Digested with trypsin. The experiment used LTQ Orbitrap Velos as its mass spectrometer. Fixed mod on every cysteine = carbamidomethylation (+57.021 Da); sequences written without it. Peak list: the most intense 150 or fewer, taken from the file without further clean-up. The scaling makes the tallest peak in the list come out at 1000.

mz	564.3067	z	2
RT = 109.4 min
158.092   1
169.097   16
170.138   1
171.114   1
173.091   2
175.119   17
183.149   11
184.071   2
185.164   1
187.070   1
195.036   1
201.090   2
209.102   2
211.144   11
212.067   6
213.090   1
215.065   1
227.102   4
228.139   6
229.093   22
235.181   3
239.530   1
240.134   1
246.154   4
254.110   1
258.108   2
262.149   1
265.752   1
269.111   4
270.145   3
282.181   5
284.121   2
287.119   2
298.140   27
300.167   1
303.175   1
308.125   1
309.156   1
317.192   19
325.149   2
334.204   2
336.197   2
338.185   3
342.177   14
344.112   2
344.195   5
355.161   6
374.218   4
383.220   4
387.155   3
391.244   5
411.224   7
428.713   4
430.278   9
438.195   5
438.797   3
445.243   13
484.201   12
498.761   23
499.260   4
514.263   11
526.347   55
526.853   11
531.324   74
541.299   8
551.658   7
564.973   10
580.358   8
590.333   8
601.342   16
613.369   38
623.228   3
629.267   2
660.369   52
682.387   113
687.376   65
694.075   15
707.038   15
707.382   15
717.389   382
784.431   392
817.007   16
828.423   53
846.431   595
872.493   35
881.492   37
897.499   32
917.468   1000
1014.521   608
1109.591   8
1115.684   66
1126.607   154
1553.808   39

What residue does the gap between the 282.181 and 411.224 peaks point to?
The spacing comes out at 129.043. That corresponds to glutamate (E), residue mass 129.043.

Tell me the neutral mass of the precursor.
Mass (neutral) 1126.599 Da, computed as (m/z − 1.00728) × 2.

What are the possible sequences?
{"LPAEGETIAAR": 0.99}

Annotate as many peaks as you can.
158.092,y1-NH3
169.097,int(PA)
175.119,y1
183.149,a2
187.070,int(EG)
211.144,b2
246.154,y2
258.108,int(AEG)
282.181,b3
298.140,int(PAE)
300.167,y3-NH3
317.192,y3
355.161,int(PAEG)
411.224,b4
430.278,y4
484.201,int(PAEGE)
498.761,y10-H2O(2+)
499.260,y10-H2O(2+) isotope
531.324,y5
660.369,y6
717.389,y7
828.423,y8-H2O
846.431,y8
917.468,y9
1014.521,y10

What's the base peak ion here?
The peak at m/z 917.468 belongs to y9, i.e. the last 9 residues (AEGETIAAR), charge 1+.